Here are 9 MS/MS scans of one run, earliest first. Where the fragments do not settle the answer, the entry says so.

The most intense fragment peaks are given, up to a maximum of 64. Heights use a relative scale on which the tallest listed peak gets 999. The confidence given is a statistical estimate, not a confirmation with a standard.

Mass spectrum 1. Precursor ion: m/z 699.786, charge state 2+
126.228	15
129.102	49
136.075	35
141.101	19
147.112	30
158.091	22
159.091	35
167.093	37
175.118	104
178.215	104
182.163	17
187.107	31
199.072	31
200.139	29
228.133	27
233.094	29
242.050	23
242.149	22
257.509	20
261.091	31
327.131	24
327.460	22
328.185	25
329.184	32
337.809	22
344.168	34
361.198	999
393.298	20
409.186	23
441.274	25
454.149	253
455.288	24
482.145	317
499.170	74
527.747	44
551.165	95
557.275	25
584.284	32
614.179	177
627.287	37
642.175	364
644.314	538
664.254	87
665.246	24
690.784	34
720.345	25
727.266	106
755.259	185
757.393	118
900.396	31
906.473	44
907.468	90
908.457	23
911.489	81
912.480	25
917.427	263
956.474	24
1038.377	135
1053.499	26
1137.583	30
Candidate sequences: {"C[+39.9949]GSGHC[+57.0215]IPADWR": "70%", "none of these": "30%"}
Fragment matches: 158.091 y1-NH3; 159.091 imm(W); 175.118 y1; 344.168 y2-NH3; 361.198 y2; 454.149 a5; 482.145 b5; 527.747 y8^2; 614.179 a6; 627.287 y5-NH3; 642.175 b6; 644.314 y5; 690.784 precursor-H2O^2; 727.266 a7; 755.259 b7; 757.393 y6; 900.396 y7-NH3; 917.427 y7; 1038.377 b10

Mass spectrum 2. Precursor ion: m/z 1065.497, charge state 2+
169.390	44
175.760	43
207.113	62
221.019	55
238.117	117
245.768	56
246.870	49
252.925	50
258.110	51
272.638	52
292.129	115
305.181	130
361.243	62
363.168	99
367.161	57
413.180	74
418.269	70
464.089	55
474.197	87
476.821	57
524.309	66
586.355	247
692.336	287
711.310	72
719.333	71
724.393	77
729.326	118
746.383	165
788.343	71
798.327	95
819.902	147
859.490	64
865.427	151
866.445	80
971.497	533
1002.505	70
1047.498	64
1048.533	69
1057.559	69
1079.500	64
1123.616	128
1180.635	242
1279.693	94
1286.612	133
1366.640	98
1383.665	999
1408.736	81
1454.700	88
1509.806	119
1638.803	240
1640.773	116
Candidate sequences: {"SFGAEPSAPGGGGSPGAC[+57.0215]PALGTK": "90%"}
Fragment matches: 207.113 a2; 258.110 internal GAE; 292.129 b3; 305.181 y3; 363.168 b4; 413.180 internal PGGGGS; 418.269 y4; 474.197 b5-H2O; 586.355 y6; 692.336 y16^2; 719.333 y17-NH3^2; 729.326 b8-H2O; 746.383 y7; 819.902 y19^2; 971.497 y10; 1286.612 y15; 1366.640 y16-NH3; 1383.665 y16; 1454.700 y17; 1638.803 y19

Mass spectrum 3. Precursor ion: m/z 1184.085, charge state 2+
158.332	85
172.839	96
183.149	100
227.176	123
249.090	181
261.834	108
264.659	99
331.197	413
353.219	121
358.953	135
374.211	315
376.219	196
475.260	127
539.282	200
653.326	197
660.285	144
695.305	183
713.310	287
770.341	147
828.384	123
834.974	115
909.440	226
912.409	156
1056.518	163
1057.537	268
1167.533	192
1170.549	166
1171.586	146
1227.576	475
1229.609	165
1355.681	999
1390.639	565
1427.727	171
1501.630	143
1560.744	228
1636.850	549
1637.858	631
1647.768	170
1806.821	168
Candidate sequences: {"TLDEGGSAPLAPSNGLGQEELPSK": "90%"}
Fragment matches: 331.197 y3; 353.219 internal APLA; 660.285 b7; 713.310 b8-H2O; 828.384 b9; 1057.537 y10; 1171.586 y11; 1355.681 y13; 1636.850 y16; 1637.858 y16 13C; 1647.768 b18-H2O

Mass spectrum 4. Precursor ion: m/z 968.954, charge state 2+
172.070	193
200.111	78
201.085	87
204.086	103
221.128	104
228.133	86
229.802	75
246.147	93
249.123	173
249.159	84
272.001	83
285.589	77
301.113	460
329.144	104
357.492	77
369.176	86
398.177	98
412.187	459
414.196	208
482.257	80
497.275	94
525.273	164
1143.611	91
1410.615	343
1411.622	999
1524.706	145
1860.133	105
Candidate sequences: {"FTYLTMTGEEVELC[+57.0215]SR as its M+1 isotope": "45%", "none of these": "55%"}
Fragment matches: 221.128 a2; 249.123 b2; 412.187 b3; 497.275 a4; 525.273 b4; 1411.622 y12; 1524.706 y13

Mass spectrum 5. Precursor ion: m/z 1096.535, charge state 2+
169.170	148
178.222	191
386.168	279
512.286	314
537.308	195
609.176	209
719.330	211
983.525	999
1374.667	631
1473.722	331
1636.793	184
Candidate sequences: {"AVGADAAYVFEDPFNIHDLK": "90%"}
Fragment matches: 512.286 y4; 719.330 b8; 983.525 y8; 1374.667 y11; 1473.722 y12; 1636.793 y13

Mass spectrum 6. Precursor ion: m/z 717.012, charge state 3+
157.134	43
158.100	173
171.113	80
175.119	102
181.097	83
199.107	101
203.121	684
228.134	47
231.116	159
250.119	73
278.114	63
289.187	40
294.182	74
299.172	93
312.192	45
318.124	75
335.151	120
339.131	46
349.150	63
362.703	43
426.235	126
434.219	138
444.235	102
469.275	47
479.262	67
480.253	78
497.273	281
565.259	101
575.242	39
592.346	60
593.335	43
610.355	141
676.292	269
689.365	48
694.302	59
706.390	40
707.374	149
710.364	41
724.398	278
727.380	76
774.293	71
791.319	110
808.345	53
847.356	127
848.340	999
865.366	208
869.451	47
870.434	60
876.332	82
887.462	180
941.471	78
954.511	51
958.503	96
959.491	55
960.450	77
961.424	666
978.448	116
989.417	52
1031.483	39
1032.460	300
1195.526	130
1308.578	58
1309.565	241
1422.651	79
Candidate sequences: {"MVPTINAINYALGN[-17.0265]EMVC[+57.0215]R": "70%", "none of these": "30%"}
Fragment matches: 171.113 internal LG; 175.119 y1; 181.097 internal PT-H2O; 199.107 internal PT; 203.121 a2; 228.134 internal IN; 231.116 b2; 250.119 internal NY-CO; 278.114 internal NY; 294.182 internal PTI-H2O; 299.172 internal INA; 312.192 internal PTI; 318.124 y2-NH3; 335.151 y2; 349.150 internal NYA; 426.235 internal PTIN; 434.219 y3; 497.273 internal PTINA; 565.259 y4; 610.355 internal PTINAI; 676.292 y5-H2O; 694.302 y5; 727.380 b7; 774.293 y6-NH3; 791.319 y6; 848.340 y7; 954.511 b9; 961.424 y8; 1032.460 y9; 1195.526 y10; 1309.565 y11; 1422.651 y12

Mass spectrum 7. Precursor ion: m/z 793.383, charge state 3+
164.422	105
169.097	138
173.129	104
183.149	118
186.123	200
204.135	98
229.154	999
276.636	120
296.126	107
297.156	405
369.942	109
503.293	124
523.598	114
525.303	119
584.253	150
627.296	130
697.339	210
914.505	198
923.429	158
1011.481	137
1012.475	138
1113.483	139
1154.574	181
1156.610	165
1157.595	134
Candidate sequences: {"IPEDEIWQSEPESVDVPAQPI": "90%"}
Fragment matches: 183.149 a2; 229.154 y2; 297.156 internal PAQ; 525.303 y5; 584.253 b5; 627.296 internal PESVDV; 697.339 b6; 1011.481 b8; 1012.475 b8 13C

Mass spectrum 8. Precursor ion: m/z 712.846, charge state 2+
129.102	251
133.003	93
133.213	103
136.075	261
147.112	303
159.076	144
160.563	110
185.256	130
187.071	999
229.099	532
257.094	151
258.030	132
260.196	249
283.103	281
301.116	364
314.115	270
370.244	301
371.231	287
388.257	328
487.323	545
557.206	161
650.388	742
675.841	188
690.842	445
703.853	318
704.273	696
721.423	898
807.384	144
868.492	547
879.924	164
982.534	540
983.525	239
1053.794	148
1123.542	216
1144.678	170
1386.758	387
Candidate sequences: {"C[+39.9949]IGENFAYVQIK": "75%", "none of these": "25%"}
Fragment matches: 129.102 y1-H2O; 136.075 imm(Y); 147.112 y1; 159.076 internal GE-CO; 187.071 internal GE; 229.099 a2; 257.094 b2; 260.196 y2; 283.103 internal GEN-H2O; 301.116 internal GEN; 314.115 b3; 370.244 y3-H2O; 371.231 y3-NH3; 388.257 y3; 487.323 y4; 557.206 b5; 650.388 y5; 703.853 precursor-H2O^2; 704.273 b6; 721.423 y6; 868.492 y7; 982.534 y8

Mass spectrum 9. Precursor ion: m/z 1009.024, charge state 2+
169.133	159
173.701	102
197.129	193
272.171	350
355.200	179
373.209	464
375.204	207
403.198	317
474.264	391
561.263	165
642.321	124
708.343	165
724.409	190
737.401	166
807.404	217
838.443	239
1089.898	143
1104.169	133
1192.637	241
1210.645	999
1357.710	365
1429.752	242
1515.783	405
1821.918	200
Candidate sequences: {"VPTGFSAFPFELLHTPEK": "90%"}
Fragment matches: 169.133 a2; 197.129 b2; 355.200 b4; 373.209 y3; 403.198 internal PTGF; 474.264 y4; 561.263 internal PTGFSA; 642.321 b7-H2O; 724.409 y6; 737.401 internal PFELLH; 807.404 b8; 1192.637 y10-H2O; 1210.645 y10; 1357.710 y11; 1515.783 y13

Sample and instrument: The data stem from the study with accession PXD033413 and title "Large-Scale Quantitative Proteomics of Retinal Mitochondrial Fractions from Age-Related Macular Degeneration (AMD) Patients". The sample is from Homo sapiens. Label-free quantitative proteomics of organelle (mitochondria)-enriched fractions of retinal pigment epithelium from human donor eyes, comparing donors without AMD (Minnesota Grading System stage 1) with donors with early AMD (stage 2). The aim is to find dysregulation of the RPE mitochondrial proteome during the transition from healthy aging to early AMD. Conditions of this sample: material: retinal pigment epithelium, organelle-enriched fraction; clinical group: early AMD (Minnesota Grading System stage 2). The peptides come from proteins digested with trypsin. The mass spectrometer was Orbitrap Fusion Lumos.